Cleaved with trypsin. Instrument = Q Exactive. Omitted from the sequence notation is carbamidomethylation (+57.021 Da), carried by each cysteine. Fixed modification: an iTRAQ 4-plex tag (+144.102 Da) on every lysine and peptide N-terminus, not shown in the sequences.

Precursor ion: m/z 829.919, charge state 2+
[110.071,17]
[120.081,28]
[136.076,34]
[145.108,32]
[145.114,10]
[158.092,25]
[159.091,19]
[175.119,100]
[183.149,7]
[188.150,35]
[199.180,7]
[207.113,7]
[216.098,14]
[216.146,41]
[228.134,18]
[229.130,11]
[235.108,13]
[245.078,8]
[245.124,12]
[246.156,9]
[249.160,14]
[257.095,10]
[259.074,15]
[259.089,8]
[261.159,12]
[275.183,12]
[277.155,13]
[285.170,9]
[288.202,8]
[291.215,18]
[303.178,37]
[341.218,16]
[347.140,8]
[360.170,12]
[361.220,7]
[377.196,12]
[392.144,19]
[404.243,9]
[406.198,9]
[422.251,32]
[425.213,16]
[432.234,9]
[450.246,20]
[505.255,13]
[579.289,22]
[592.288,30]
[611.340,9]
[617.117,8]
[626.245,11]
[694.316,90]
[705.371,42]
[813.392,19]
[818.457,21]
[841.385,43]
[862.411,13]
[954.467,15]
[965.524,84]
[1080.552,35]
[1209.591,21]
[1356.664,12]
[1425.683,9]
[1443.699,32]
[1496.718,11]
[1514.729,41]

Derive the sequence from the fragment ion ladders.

Neutral mass 1657.823 Da (precursor m/z 829.919, 2+).

In the y series, reading runs from the C-terminus and begins at water plus a proton (19.018):
y1 175.119: +156.101 = R
y2 246.156: +71.037 = A
y3 377.196: +131.040 = M
y4 505.255: +128.059 = Q
y5 592.288: +87.033 = S
y6 705.371: +113.083 = L/I
y7 818.457: +113.086 = L/I
y8 965.524: +147.067 = F
y9 1080.552: +115.028 = D
y10 1209.591: +129.039 = E
y11 1356.664: +147.073 = F
y12 1443.699: +87.035 = S
Between the last y ion and the whole peptide (MH+): 215.13 = A with the terminal +144.10

The b ladder begins at 1.007 (a proton) and is read from the N-terminus:
b1 216.146: +215.139 = A with the terminal +144.10
b2 303.178: +87.032 = S
b3 450.246: +147.068 = F
b4 579.289: +129.043 = E
b5 694.316: +115.027 = D
b6 841.385: +147.069 = F
b7 954.467: +113.082 = L/I

The match is the peptide ASFEDFIISQMAR. Its calculated mass is 1657.826 Da. Telling L from I takes more than these masses.

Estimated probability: 99%
Fragment matches: y1 = 175.119, y2 = 246.156, y3 = 377.196, y4 = 505.255, y5 = 592.288, y6 = 705.371, y7 = 818.457, y8 = 965.524, y9 = 1080.552, y10 = 1209.591, y11 = 1356.664, y12 = 1443.699, b1 = 216.146, b2 = 303.178, b3 = 450.246, b4 = 579.289, b5 = 694.316, b6 = 841.385, b7 = 954.467, y1-NH3 = 158.092, y2-NH3 = 229.130, y3-NH3 = 360.170, y12-H2O = 1425.683, b2-H2O = 285.170, b3-H2O = 432.234, a1 = 188.150, a2 = 275.183, a3 = 422.251, a6 = 813.392, internal-SF-CO = 207.113, internal-SQ = 216.098, internal-SF = 235.108, internal-ED = 245.078, internal-FI = 261.159, internal-SQM = 347.140, internal-FED = 392.144, immonium F = 120.081, intact tag = 145.108